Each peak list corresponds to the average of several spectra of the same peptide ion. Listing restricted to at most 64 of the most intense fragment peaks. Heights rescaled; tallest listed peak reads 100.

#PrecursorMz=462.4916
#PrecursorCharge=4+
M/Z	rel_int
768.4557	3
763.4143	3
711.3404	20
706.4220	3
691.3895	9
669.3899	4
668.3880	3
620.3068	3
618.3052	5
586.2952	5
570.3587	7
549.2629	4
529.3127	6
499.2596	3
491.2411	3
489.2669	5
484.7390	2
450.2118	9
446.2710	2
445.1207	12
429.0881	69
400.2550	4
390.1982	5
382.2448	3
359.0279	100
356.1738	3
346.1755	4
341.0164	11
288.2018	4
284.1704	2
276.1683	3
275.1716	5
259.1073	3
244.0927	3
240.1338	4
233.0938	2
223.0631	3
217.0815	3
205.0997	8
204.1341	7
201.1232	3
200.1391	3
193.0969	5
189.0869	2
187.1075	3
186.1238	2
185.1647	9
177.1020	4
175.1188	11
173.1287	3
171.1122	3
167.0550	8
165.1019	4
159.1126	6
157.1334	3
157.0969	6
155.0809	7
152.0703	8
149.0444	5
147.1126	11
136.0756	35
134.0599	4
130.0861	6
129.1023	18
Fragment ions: [(147.1126, "y1 +K"), (284.1704, "y2 +H"), (499.2596, "y4 +SQ"), (711.3404, "y6 +PD"), (356.1738, "y6(2+)"), (400.2550, "b4"), (570.3587, "b6 +LG"), (129.1023, "y1-H2O"), (130.0861, "y1-NH3"), (382.2448, "b4-H2O"), (136.0756, "Y immonium")]
Proposed peptide: KLASLGYQFQPDSQHK
Match confidence: 90%
Theoretical neutral mass: 1845.9373 Da
Bond coverage: 6 of 15
Protein match: Fe(3+) dicitrate transport protein FecA (fecA, P13036)
Protein positions: 371-386
Species: Escherichia coli
Order not shown by the fragments: K1-S4, L5-G6, Y7-Q10, P11-D12, S13-Q14

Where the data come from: The sample originates from Escherichia coli. Note that fragmentation was by HCD.